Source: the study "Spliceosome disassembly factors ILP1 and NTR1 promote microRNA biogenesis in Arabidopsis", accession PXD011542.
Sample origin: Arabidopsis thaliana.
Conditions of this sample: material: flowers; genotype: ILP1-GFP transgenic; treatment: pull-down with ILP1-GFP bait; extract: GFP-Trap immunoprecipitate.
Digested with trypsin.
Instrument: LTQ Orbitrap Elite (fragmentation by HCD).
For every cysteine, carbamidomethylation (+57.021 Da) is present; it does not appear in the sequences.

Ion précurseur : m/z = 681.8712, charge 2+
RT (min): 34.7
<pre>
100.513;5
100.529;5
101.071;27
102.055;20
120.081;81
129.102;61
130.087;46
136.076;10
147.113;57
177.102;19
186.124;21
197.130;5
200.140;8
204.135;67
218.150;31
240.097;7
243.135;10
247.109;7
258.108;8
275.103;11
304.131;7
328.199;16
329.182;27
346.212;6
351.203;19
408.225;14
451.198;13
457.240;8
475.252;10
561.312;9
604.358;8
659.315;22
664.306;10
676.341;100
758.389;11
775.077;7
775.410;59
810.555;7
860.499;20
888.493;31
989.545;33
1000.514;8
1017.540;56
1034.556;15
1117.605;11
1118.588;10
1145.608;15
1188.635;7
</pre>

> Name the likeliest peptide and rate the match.
RYQLDVLEQAK (0.99)

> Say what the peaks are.
Q immonium	101.071
E immonium	102.055
y1-18	129.102
y1-17	130.087
Y immonium	136.076
y1	147.113
y2-18	200.140
y2	218.150
int(EQ-18)	240.097
int(LE)	243.135
int(EQ)	258.108
y3-18	328.199
y3-17	329.182
y3	346.212
y4-18	457.240
y4	475.252
b4	561.312
b5-17	659.315
b5	676.341
b6-17	758.389
b6	775.410
a7	860.499
b7	888.493
a8	989.545
b8-17	1000.514
b8	1017.540
a9	1117.605
b9	1145.608
y10-18	1188.635

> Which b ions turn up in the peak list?
b4, b5, b6, b7, b8 and b9.

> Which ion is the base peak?
m/z 676.341 is due to b5, that is, the first 5 residues (RYQLD), charge 1+.

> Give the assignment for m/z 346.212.
m/z 346.212 is assigned as y3, that is, the last 3 residues (QAK), charge 1+.